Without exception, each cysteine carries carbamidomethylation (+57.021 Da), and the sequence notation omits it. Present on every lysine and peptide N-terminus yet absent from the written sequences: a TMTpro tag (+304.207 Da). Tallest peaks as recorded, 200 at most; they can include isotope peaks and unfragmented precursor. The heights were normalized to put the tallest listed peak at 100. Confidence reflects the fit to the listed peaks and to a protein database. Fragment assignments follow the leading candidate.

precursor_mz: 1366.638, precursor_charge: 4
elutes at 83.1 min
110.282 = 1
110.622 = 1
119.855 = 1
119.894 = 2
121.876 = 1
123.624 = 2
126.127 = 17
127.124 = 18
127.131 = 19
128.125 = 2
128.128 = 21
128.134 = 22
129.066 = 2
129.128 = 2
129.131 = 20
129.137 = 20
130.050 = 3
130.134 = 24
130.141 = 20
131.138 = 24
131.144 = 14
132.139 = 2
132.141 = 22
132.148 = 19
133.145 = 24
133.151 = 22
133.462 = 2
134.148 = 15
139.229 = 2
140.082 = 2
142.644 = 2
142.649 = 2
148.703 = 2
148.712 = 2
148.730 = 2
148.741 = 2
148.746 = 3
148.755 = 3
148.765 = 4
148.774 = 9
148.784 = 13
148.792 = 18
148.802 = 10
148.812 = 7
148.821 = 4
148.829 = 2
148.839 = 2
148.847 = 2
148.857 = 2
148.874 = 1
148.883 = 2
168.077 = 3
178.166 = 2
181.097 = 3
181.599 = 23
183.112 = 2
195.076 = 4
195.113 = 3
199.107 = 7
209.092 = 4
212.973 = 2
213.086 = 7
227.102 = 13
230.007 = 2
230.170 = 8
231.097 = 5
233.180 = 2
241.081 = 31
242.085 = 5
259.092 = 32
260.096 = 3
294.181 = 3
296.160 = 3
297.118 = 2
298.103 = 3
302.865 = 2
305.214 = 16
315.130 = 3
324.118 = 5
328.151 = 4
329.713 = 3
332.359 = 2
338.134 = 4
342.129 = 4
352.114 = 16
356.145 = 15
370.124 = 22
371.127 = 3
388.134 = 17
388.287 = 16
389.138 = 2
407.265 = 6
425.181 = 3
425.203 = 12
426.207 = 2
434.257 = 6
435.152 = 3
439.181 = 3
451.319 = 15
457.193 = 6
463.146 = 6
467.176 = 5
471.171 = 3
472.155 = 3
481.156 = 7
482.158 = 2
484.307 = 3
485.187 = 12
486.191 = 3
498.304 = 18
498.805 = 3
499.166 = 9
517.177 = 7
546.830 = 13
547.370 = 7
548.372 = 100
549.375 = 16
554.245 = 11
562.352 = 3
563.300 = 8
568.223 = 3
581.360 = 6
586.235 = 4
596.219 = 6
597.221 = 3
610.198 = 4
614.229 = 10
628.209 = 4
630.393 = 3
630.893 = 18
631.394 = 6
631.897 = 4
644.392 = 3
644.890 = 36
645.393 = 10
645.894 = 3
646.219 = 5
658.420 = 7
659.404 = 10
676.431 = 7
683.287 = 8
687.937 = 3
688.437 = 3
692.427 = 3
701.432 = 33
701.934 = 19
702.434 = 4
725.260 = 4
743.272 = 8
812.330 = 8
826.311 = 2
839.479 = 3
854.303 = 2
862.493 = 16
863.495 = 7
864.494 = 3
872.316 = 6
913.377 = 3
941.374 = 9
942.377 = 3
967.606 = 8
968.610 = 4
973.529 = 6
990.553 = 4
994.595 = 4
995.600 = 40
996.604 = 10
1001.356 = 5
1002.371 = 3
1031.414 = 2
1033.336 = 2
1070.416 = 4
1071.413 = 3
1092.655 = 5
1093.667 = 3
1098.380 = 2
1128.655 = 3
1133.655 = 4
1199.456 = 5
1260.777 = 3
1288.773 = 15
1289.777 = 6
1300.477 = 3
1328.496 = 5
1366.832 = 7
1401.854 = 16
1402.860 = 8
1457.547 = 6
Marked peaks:
451.32	y1 +K
548.37	y2 +P
676.43	y3 +Q
862.49	y5 +GE
990.55	y6 +Q
434.26	b1 +E
563.30	b2 +E
995.60	b3 +K
498.30	b3++
1092.66	b4 +P
546.83	b4++
1288.77	b6 +PV
644.89	b6++
1401.85	b7 +L
701.43	b7++
658.42	y3-H2O
659.40	y3-NH3
973.53	y6-NH3
692.43	b7-H2O++
967.61	a3
1260.78	a6
294.18	int(PPV)
296.16	int(PPT)
297.12	int(QGE-H2O)
315.13	int(QGE)
328.15	int(PTE)
338.13	int(EEP-H2O)
356.15	int(EEP)
370.12	int(EEE-H2O)
388.13	int(EEE)
407.27	int(PPVL)
425.20	int(PPTE)
457.19	int(PTEE)
485.19	int(EEEP)
517.18	int(EEEE)
554.25	int(PPTEE)
586.24	int(PTEEE)
614.23	int(PEEEE)
683.29	int(PPTEEE)
743.27	int(PEEEEE)
305.21	whole tag
126.13	reporter
127.12	reporter
127.13	reporter
128.13	reporter
128.13	reporter
128.13	reporter
129.13	reporter
129.13	reporter
129.14	reporter
130.13	reporter
130.14	reporter
131.14	reporter
131.14	reporter
132.14	reporter
132.14	reporter
132.15	reporter
133.15	reporter
133.15	reporter
134.15	reporter
371.13	int(EEE-H2O) 13C
389.14	int(EEE) 13C
426.21	int(PPTE) 13C
486.19	int(EEEP) 13C
498.81	b3++ 13C
549.38	y2 13C
645.39	b6++ 13C
645.89	b6++ 13C2
701.93	b7++ 13C
702.43	b7++ 13C2
863.50	y5 13C
864.49	y5 13C2
968.61	a3 13C
996.60	b3 13C
1093.67	b4 13C
1289.78	b6 13C
1402.86	b7 13C
Peptide matches:
1. EEKPPVLPPTEEEEEEEEEPEEEEEEEEEEEVQGEQPK (0.90)
Modified residues: only the fixed ones
Elemental formula: C213[13C]21H359N45[15N]6O97
Calculated monoisotopic mass: 5462.5253 Da
Matched intensity: 64%
Bonds covered: 11 of 37
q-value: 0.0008
Residues whose order the peaks leave open: P5-V6, P8-V32, G34-E35

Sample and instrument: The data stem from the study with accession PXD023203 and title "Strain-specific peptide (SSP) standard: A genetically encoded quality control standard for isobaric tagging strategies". Sample from Mus musculus. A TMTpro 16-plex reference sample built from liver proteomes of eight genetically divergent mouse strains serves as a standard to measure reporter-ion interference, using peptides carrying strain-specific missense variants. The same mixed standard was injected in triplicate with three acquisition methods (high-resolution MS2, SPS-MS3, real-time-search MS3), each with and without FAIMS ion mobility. Sample conditions: material: liver; mixed channels: liver from 8 mouse strains (129S1/SvImJ, A/J, C57BL/6J, CAST/EiJ, NOD/ShiLtJ, NZO/HlLtJ, PWK/PhJ, WSB/EiJ). Enzyme: trypsin. Which instrument and fragmentation? Orbitrap Eclipse and HCD.